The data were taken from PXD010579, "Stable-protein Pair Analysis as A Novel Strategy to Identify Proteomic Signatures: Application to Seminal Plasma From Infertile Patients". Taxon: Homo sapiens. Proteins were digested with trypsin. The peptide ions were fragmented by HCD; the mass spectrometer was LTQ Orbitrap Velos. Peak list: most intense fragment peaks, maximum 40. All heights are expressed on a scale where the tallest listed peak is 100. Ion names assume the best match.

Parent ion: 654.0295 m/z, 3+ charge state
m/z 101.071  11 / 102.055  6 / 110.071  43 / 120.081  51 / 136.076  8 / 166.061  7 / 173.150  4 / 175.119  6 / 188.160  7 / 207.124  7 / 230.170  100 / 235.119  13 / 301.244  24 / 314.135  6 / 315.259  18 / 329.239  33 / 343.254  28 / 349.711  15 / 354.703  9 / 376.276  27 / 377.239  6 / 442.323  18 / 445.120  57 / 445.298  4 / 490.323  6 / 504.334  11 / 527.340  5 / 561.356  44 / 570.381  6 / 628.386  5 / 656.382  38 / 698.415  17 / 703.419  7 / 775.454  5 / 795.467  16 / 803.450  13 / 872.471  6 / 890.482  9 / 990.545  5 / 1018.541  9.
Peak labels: 376.276 -> y1, 504.334 -> y2, 561.356 -> y3, 698.415 -> y4, 349.711 -> y4(2+), 795.467 -> y5, 343.254 -> b1, 527.340 -> b3, 656.382 -> b4, 803.450 -> b5, 890.482 -> b6, 1018.541 -> b7, 872.471 -> b6-18, 315.259 -> a1, 628.386 -> a4, 775.454 -> a5, 990.545 -> a7, 207.124 -> internal PH-28, 235.119 -> internal PH, 314.135 -> internal PSE, 101.071 -> Q immonium, 102.055 -> E immonium, 110.071 -> H immonium, 120.081 -> F immonium, 230.170 -> cleaved tag
Suggested sequence: [TMT6plex]-LPSEFSQFPHGQK[TMT6plex]
Certainty: confident
Not ruled out: -
Modified residues: a TMT 6/10/11-plex tag on the N-terminus and a TMT 6/10/11-plex tag on K13 | Monoisotopic mass: 1959.0620 Da | Mass error: +2.4 ppm | Share of listed intensity explained: 72% | Bond coverage: 11 of 12 | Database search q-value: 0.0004 | Taxon: Homo sapiens | Precursor neutral mass: 1959.067 Da | Residues the ladder does not order: P2-S3